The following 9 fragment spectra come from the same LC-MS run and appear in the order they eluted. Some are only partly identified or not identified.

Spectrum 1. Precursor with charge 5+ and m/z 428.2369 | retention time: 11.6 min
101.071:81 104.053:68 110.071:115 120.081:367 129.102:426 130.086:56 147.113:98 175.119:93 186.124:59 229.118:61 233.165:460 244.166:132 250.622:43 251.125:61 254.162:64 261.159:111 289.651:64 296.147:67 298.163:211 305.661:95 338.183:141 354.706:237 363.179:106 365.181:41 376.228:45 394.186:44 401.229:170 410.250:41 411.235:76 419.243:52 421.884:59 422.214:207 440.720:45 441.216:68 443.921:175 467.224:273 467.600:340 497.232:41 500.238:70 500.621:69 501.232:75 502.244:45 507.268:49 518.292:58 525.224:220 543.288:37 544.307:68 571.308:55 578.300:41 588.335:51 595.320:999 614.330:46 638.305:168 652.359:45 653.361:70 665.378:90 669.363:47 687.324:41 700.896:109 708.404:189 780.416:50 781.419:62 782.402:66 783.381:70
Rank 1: MGHAGAIVAGGKGTAAAKQEALK, high, 90%
Molecular formula: C91H157N29O28S
Cleavages seen: 7 of 22
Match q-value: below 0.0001
Protein: Succinate--CoA ligase [ADP-forming] subunit alpha (sucD, B2UMH4)
Taxon: Akkermansia muciniphila
Order not fixed by the main ion series: M1-A6, G10-K12, G13-K18, Q19-L22
Fragment matches:
m/z 147.113: y1
m/z 588.335: y5
m/z 544.307: y11^2+
m/z 665.378: y14^2+
m/z 443.921: y14^3+
m/z 700.896: y15^2+
m/z 467.600: y15^3+
m/z 500.621: y16^3+
m/z 525.224: b6
m/z 638.305: b7
m/z 129.102: y1-18
m/z 130.086: y1-17
m/z 571.308: y5-17
m/z 497.232: a6
m/z 101.071: Imm-Q
m/z 104.053: Imm-M
m/z 110.071: Imm-H
Probably mixed in: RPFPPGQHGMR, 3+, precursor 427.22. Ions: y1 175.119, b2 254.162, y3 363.179, b3 401.229, y4 500.238, b6 652.359, b7 780.416

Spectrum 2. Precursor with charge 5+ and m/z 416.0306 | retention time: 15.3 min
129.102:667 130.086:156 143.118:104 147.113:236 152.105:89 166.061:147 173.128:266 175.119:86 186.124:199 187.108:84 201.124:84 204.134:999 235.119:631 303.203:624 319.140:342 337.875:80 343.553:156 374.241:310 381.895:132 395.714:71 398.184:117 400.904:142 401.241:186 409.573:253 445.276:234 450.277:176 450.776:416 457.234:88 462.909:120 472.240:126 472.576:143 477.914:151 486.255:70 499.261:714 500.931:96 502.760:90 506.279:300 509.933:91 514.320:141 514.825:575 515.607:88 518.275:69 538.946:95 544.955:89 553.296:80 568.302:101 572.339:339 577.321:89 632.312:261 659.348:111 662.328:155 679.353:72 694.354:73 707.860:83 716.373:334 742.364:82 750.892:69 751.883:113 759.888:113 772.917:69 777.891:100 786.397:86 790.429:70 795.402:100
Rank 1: AGRVDYKVDKNANISAAVGK, very high, 99%
Molecular formula: C89H150N28O29
Cleavages seen: 12 of 19
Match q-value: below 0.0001
Protein: Large ribosomal subunit protein uL1 (rplA, B2UQY5)
Taxon: Akkermansia muciniphila
Order not fixed by the main ion series: A1-D5, V8-D9, K10-A12
Fragment matches:
m/z 147.113: y1
m/z 204.134: y2
m/z 303.203: y3
m/z 152.105: y3^2+
m/z 374.241: y4
m/z 445.276: y5
m/z 499.261: b5
m/z 662.328: b6
m/z 790.429: b7
m/z 395.714: b7^2+
m/z 502.760: b9^2+
m/z 659.348: b12^2+
m/z 716.373: b13^2+
m/z 477.914: b13^3+
m/z 772.917: b14^2+
m/z 515.607: b14^3+
m/z 568.302: b16^3+
m/z 129.102: y1-18
m/z 130.086: y1-17
m/z 186.124: y2-18
m/z 187.108: y2-17
m/z 707.860: b13-17^2+

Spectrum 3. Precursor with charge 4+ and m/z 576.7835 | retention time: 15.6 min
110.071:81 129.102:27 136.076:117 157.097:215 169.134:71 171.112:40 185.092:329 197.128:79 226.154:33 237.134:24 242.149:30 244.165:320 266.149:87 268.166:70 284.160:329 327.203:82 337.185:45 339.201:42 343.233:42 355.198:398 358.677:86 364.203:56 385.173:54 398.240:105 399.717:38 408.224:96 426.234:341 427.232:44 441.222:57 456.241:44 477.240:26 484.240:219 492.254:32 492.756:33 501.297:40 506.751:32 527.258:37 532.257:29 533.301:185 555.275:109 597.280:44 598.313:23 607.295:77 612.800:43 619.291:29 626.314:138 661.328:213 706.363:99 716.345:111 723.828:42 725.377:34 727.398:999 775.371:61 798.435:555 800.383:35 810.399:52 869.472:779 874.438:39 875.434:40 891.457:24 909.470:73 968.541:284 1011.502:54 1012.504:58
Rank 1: NGGHAVAVYNPEDETGRSFRK, low, 60%; else something else, low, 40%
Fragment matches:
m/z 612.800: y10^2+
m/z 661.328: y11^2+
m/z 441.222: y11^3+
m/z 607.295: b7
m/z 706.363: b8
m/z 129.102: y1-18
m/z 532.257: b11-17^2+
m/z 110.071: Imm-H
m/z 136.076: Imm-Y
Probably mixed in: SPVAAPESAVPK, 2+, precursor 576.82. Ions: b2 185.092, y2 244.165, b3 284.160, y3 343.233, b4 355.198, b5 426.234, y7 727.398, y8 798.435, b9 810.399, y9 869.472, b10 909.470, y10 968.541

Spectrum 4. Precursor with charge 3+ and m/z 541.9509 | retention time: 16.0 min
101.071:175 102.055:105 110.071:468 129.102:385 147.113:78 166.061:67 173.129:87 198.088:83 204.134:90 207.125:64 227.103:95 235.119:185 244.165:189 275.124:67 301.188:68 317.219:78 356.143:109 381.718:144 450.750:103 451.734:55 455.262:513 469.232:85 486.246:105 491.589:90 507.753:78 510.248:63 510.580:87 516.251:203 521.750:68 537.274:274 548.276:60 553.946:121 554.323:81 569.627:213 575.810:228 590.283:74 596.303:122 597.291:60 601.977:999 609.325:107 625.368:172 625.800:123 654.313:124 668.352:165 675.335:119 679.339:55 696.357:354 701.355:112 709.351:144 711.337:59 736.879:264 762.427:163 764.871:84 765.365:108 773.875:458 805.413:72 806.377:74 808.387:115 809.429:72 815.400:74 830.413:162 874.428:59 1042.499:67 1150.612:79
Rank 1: TRKDAENLSYELGK, high, 90%
Molecular formula: C69H114N20O25
Cleavages seen: 7 of 13
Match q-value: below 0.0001
Protein: DNA 3'-5' helicase (Amuc_1075, B2UR16)
Taxon: Akkermansia muciniphila
Order not fixed by the main ion series: T1-E6, Y10-E11
Fragment matches:
m/z 147.113: y1
m/z 204.134: y2
m/z 317.219: y3
m/z 609.325: y5
m/z 696.357: y6
m/z 701.355: b6
m/z 815.400: b7
m/z 654.313: b11^2+
m/z 129.102: y1-18
m/z 675.335: y12-17^2+
m/z 102.055: Imm-E

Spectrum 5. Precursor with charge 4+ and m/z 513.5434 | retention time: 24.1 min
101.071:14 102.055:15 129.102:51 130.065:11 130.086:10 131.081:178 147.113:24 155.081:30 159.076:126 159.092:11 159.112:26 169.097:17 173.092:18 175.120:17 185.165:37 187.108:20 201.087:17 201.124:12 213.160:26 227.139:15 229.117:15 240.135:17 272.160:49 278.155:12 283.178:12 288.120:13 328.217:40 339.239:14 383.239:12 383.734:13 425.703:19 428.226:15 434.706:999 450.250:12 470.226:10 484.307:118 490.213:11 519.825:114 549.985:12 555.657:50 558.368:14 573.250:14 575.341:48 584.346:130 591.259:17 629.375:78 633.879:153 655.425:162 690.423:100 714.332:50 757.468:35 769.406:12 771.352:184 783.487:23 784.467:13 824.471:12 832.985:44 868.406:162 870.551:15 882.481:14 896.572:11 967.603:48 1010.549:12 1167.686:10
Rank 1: VSAEPGKVNWSLQPGVKVR, high, 90%
Molecular formula: C92H151N27O26
Cleavages seen: 9 of 18
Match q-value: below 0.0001
Protein: Serine/threonine protein kinase (Amuc_0196, B2UM91)
Taxon: Akkermansia muciniphila
Order not fixed by the main ion series: V1-S2, A3-E4, G6-N9, W10-S11, G15-V18
Fragment matches:
m/z 175.120: y1
m/z 558.368: y5
m/z 655.425: y6
m/z 328.217: y6^2+
m/z 783.487: y7
m/z 896.572: y8
m/z 784.467: y14^2+
m/z 832.985: y15^2+
m/z 555.657: y15^3+
m/z 187.108: b2
m/z 882.481: b9
m/z 383.734: y7-17^2+
m/z 824.471: y15-17^2+
m/z 169.097: b2-18
m/z 240.135: b3-18
m/z 159.112: a2
m/z 101.071: Imm-Q
m/z 102.055: Imm-E
m/z 159.092: Imm-W

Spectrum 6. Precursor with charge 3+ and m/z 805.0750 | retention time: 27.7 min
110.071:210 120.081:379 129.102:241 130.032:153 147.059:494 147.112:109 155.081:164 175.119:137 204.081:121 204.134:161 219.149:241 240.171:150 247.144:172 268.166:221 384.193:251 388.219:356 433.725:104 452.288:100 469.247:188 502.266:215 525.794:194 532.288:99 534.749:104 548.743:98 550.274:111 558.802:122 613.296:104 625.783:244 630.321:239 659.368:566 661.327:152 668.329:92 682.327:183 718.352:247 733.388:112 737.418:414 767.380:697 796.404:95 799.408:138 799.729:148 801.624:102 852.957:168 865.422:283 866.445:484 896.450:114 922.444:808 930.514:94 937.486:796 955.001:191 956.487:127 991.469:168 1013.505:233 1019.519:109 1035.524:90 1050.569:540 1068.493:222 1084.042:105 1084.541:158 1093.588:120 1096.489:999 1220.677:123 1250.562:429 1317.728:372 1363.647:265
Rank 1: VFEEGFGCPGLIAVHQNPSGKAR, high, 90%
Molecular formula: C107H165N31O31S
Cleavages seen: 7 of 22
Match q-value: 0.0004
Protein: Ketol-acid reductoisomerase (NADP(+)) (ilvC, B2URB8)
Taxon: Akkermansia muciniphila
Order not fixed by the main ion series: V1-F2, G5-F6, G7-A13, V14-K21
Fragment matches:
m/z 175.119: y1
m/z 1093.588: y10
m/z 852.957: y17^2+
m/z 955.001: y19^2+
m/z 1019.519: y20^2+
m/z 1084.042: y21^2+
m/z 247.144: b2
m/z 1084.541: b21^2+
m/z 219.149: a2
m/z 799.408: prec-17^3+
m/z 110.071: Imm-H
m/z 120.081: Imm-F

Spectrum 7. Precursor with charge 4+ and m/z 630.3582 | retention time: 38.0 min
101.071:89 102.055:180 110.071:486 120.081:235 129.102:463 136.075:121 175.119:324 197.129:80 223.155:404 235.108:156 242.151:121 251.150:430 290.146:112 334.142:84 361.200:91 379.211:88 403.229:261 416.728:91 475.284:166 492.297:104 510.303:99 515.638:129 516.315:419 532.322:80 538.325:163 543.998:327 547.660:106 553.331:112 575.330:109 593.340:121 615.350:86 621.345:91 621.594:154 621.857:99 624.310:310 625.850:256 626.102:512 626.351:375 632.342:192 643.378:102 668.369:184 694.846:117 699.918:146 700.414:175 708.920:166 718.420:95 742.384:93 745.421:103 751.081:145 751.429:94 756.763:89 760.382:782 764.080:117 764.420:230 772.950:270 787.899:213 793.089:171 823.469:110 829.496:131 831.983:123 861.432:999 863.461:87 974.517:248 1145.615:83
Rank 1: HIQLTLSRPKLEQLTEDLLDR, very high, 99%
Molecular formula: C110H188N32O35
Cleavages seen: 13 of 20
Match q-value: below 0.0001
Protein: Chaperone protein DnaK (dnaK, B2UKV6)
Taxon: Akkermansia muciniphila
Order not fixed by the main ion series: H1-I2, L6-R8, P9-E12, E16-D17
Fragment matches:
m/z 175.119: y1
m/z 290.146: y2
m/z 403.229: y3
m/z 516.315: y4
m/z 760.382: y6
m/z 861.432: y7
m/z 974.517: y8
m/z 756.763: y19^3+
m/z 251.150: b2
m/z 379.211: b3
m/z 492.297: b4
m/z 593.340: b5
m/z 475.284: b8^2+
m/z 708.920: b12^2+
m/z 772.950: b13^2+
m/z 515.638: b13^3+
m/z 829.496: b14^2+
m/z 553.331: b14^3+
m/z 668.369: b17^3+
m/z 361.200: b3-18
m/z 575.330: b5-18
m/z 699.918: b12-18^2+
m/z 700.414: b12-17^2+
m/z 223.155: a2
m/z 625.850: prec-18^4+
m/z 626.102: prec-17^4+
m/z 242.151: IQ internal
m/z 101.071: Imm-Q
m/z 102.055: Imm-E
m/z 110.071: Imm-H
m/z 626.351: prec-17^4+ isotope

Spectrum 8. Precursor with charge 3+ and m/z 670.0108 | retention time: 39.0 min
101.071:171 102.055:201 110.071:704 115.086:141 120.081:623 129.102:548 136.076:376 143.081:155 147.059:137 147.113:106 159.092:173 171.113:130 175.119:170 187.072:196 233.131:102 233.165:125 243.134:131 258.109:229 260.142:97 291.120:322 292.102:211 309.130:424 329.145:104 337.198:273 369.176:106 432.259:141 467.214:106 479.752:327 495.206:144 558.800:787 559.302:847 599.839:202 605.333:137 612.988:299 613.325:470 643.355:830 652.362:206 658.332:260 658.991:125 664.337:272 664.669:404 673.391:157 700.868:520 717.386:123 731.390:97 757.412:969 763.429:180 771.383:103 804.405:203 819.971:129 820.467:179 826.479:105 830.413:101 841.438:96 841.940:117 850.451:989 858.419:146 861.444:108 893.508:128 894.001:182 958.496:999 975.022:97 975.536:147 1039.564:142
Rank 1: GNHWLDSPLISDWVRGR, high, 90%
Molecular formula: C90H134N28O25
Cleavages seen: 8 of 16
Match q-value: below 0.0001
Protein: Sialate O-acetylesterase domain-containing protein (Amuc_0454, B2UNI0)
Taxon: Akkermansia muciniphila
Order not fixed by the main ion series: G1-N2, P8-D12, W13-G16
Fragment matches:
m/z 175.119: y1
m/z 673.391: y5
m/z 337.198: y5^2+
m/z 599.839: y10^2+
m/z 643.355: y11^2+
m/z 700.868: y12^2+
m/z 757.412: y13^2+
m/z 850.451: y14^2+
m/z 612.988: y15^3+
m/z 309.130: b3
m/z 495.206: b4
m/z 771.383: y6-17
m/z 858.419: y7-17
m/z 841.438: y14-18^2+
m/z 841.940: y14-17^2+
m/z 291.120: b3-18
m/z 292.102: b3-17
m/z 467.214: a4
m/z 664.337: prec-17^3+
m/z 110.071: Imm-H
m/z 159.092: Imm-W
m/z 613.325: y15^3+ isotope
m/z 664.669: prec-17^3+ isotope

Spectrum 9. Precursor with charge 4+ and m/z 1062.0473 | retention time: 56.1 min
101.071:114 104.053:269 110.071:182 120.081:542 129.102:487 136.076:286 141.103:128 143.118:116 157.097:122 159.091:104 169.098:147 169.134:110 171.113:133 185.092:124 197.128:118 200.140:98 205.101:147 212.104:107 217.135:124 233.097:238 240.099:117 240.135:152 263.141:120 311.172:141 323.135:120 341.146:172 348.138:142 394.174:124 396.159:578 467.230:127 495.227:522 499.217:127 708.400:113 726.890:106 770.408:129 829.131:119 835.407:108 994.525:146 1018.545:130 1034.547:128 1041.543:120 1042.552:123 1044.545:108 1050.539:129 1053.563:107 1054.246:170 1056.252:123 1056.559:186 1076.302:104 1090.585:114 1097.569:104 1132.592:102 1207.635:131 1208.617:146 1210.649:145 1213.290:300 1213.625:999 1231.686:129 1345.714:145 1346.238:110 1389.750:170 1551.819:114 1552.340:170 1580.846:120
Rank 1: TMYVIPFCMGPLDSPLAKIGIEITDSPYVVTNMRIMTK, high, 90%
Molecular formula: C191H310N44O54S5
Cleavages seen: 10 of 37
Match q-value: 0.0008
Protein: Phosphoenolpyruvate carboxykinase [GTP] (pckG, B2URF0)
Taxon: Akkermansia muciniphila
Order not fixed by the main ion series: T1-M2, P6-C8, M9-G10, P11-S14, P15-D25, P27-V30, T31-K38
Fragment matches:
m/z 994.525: y8
m/z 726.890: y12^2+
m/z 770.408: y13^2+
m/z 1345.714: y24^2+
m/z 1551.819: y28^2+
m/z 1097.569: y30^3+
m/z 1213.290: y33^3+
m/z 233.097: b2
m/z 396.159: b3
m/z 495.227: b4
m/z 129.102: y1-18
m/z 1132.592: y20-17^2+
m/z 205.101: a2
m/z 467.230: a4
m/z 348.138: PFC internal
m/z 104.053: Imm-M
m/z 120.081: Imm-F
m/z 136.076: Imm-Y
m/z 1213.625: y33^3+ isotope

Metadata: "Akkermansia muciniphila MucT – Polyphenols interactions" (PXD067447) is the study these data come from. Species sampled: Akkermansia muciniphila ATCC BAA-835. Experimental condition: strain: MucT (ATCC BAA-835); material: cells; medium: basal medium; treatment: vehicle control; time: 21 h. Proteins were digested with trypsin. Acquisition details: instrument Orbitrap Exploris 480, fragmentation HCD.